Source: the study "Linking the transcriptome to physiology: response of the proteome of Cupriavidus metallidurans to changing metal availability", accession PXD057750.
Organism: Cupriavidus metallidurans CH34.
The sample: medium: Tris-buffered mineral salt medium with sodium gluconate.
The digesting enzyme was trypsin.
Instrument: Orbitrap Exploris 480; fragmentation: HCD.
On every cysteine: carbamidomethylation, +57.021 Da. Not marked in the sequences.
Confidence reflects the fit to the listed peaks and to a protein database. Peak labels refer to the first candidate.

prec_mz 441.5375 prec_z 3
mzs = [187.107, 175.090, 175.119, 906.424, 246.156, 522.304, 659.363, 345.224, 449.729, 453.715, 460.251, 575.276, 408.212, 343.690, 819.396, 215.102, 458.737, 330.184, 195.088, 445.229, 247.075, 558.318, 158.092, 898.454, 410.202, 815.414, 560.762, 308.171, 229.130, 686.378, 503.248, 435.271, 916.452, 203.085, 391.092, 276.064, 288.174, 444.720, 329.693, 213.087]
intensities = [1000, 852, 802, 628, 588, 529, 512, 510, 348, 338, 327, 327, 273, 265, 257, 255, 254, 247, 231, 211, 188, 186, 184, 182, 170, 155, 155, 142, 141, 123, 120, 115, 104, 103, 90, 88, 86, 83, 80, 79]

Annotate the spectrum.
175.119 (y1 +R) | 435.271 (y3 +FI) | 522.304 (y4 +S) | 659.363 (y5 +H) | 330.184 (y5++) | 819.396 (y6 +C) | 410.202 (y6++) | 906.424 (y7 +S) | 453.715 (y7++) | 503.248 (y8++ +V) | 560.762 (y9++ +D) | 203.085 (b2 +AM) | 158.092 (y1-NH3) | 175.090 (a2) | 187.107 (int. VS) | 215.102 (int. DV) | 247.075 (int. MD)

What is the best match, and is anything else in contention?
AMDVSCHSFIR, 0.99

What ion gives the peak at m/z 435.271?
The peak at m/z 435.271 comes from y3, that is, the last 3 residues (FIR), charge 1+.

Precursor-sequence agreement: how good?
Theoretical m/z 441.5375; mass error 0.0 ppm.